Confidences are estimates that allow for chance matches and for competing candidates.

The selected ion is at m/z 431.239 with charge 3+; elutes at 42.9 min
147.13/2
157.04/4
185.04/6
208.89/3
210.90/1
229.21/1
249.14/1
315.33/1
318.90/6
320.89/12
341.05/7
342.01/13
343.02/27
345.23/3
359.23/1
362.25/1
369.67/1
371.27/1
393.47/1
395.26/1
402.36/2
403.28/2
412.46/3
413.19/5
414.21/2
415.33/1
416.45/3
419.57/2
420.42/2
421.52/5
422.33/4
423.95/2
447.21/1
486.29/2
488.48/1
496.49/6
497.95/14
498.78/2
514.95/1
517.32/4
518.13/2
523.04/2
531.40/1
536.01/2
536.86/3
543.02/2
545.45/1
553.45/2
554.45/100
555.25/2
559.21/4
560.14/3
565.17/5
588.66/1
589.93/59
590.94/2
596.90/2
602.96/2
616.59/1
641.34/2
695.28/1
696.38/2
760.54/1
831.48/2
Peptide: IALYAAELYHK
Estimated confidence: 99%
Modified residues: none; Monoisotopic mass: 1290.6972 Da; Matched intensity: 52%; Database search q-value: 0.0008; Observed mass: 1290.695 Da; Order not shown by the fragments: E7-K11
Peak identities: y5²⁺ 345.23, y7²⁺ 416.45, y8²⁺ 497.95, y9²⁺ 554.45, y10²⁺ 589.93, b2 185.04, a2 157.04

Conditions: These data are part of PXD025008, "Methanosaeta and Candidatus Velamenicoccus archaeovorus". Sample conditions: run type: fraction series; organism: Methanosaeta and Candidatus Velamenicoccus archaeovorus (enrichment culture); material: cells; medium: methanogenic medium with limonene as carbon source; extract: 10 000 S pellet (10kS cells); fraction: gel slice 10. The protease here was trypsin. Run on LTQ Orbitrap Velos, fragmented with CID. MS2 resolution: low (0.5 m/z tolerance).